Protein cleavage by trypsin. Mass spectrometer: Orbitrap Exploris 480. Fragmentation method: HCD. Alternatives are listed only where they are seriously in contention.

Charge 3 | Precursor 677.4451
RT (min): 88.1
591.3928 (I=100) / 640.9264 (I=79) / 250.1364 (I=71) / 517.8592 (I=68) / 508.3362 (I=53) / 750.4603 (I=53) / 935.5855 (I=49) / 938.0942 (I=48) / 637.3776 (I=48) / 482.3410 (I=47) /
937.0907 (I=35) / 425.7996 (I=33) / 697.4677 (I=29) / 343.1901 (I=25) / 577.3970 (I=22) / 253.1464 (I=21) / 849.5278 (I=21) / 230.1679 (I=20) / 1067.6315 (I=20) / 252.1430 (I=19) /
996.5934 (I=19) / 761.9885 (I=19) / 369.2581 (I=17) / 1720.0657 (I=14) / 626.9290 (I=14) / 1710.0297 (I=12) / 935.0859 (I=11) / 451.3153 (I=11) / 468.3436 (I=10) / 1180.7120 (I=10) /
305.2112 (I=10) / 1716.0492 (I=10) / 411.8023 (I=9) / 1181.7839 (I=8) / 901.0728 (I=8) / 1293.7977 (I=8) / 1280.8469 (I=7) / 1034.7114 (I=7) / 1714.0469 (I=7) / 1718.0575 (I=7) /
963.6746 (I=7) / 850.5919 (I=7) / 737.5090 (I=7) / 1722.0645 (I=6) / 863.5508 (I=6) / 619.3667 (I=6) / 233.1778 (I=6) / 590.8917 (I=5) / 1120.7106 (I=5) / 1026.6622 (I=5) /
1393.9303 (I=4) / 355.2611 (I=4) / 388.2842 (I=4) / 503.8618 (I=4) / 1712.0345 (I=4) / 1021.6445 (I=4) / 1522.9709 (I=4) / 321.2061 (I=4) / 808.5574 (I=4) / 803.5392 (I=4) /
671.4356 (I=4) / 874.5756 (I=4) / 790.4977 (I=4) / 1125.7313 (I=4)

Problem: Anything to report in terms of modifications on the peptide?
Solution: Affirmative: a TMTpro tag on the N-terminus, a TMTpro tag on K1 and a TMTpro tag on K10.

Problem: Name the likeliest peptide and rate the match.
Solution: (+304.21)-K(+304.21)IIAFVLEGK(+304.21)
P(correct): 99%

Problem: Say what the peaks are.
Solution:
  305.21 tag ion
  369.26 b1^2+
  425.80 b2^2+
  451.32 y1
  482.34 b3^2+
  508.34 y2
  517.86 b4^2+
  591.39 b5^2+
  619.37 y3-H2O
  637.38 y3
  640.93 b6^2+
  671.44 precursor-H2O^3+
  697.47 b7^2+
  737.51 b1
  750.46 y4
  761.99 b8^2+
  790.50 b9^2+
  849.53 y5
  850.59 b2
  963.67 b3
  996.59 y6
  1034.71 b4
  1067.63 y7
  1180.71 y8
  1181.78 b5
  1280.85 b6
  1293.80 y9
  1393.93 b7
  1522.97 b8

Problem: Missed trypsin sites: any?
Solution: The enzyme failed to cut after K1, giving a count of 1.

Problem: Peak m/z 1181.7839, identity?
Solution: mz=1181.7839; ion=b5; description=the first 5 residues (KIIAF), charge 1+